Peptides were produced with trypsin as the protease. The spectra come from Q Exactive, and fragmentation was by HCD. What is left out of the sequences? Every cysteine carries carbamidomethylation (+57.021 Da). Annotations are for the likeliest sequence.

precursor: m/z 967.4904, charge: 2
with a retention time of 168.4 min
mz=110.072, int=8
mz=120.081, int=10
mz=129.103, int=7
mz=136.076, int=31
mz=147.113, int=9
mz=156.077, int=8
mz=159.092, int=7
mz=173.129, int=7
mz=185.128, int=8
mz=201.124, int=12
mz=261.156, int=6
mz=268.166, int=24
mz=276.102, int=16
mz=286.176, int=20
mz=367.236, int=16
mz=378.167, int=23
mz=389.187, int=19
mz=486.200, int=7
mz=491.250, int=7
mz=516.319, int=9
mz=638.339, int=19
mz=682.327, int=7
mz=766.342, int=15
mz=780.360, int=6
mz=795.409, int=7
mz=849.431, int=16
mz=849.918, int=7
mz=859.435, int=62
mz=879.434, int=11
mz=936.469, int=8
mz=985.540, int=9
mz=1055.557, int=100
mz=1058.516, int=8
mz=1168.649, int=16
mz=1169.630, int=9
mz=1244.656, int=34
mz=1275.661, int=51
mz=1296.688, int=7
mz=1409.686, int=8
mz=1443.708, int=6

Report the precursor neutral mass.
With 1.00728 as the proton mass, (m/z − 1.00728) × 2 = 1932.966 Da.

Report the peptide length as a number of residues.
17 residues in total.

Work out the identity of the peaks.
129.10 (y1-H2O) | 136.08 (Imm-Y) | 147.11 (y1) | 185.13 (int(AL)) | 261.16 (y2) | 276.10 (int(M[Oxidation]Q)) | 378.17 (b3) | 389.19 (int(IM[Oxidation]Q)) | 486.20 (int(PMDAA)) | 491.25 (b4) | 516.32 (y5) | 766.34 (b6) | 859.44 (y8) | 879.43 (b7) | 1055.56 (y10) | 1058.52 (b9-NH3) | 1168.65 (y11) | 1296.69 (y12)

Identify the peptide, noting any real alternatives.
VDYIM[Oxidation]QLPVPMDAALNK
Estimated probability: 0.99